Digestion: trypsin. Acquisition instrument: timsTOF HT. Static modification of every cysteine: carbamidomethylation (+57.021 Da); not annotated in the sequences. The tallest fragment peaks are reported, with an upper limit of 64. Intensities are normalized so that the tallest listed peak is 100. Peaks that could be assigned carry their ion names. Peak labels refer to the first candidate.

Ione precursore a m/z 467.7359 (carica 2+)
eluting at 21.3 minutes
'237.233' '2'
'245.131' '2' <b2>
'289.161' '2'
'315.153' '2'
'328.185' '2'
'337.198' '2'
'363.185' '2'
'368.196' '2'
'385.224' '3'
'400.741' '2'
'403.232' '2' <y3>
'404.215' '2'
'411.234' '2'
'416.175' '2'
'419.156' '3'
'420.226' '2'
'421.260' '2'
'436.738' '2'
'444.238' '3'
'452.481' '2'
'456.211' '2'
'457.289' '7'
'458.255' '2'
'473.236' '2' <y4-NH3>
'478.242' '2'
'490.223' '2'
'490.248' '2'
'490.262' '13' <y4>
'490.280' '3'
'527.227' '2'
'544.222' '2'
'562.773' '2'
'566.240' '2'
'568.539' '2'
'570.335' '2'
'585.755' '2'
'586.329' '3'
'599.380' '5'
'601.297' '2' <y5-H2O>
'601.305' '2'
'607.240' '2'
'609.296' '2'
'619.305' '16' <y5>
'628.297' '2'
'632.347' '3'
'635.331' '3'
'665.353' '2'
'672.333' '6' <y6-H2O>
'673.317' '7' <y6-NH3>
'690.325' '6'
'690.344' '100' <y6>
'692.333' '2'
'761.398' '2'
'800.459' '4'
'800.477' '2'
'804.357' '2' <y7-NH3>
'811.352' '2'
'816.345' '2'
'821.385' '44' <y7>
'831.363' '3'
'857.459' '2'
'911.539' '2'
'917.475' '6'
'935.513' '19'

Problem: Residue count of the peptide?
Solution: A total of 8 residues.

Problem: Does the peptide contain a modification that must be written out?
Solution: No, none to report.

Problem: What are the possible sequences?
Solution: LMAESQQK
Estimated confidence: very high

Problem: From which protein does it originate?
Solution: Tetratricopeptide repeat protein (D1631_17585, A0A3M7TKP4), residues 367 to 374; the same sequence is also encoded elsewhere (other genes: 1).

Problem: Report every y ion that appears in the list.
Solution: y3, y4, y5, y6 and y7.

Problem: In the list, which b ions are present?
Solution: b2.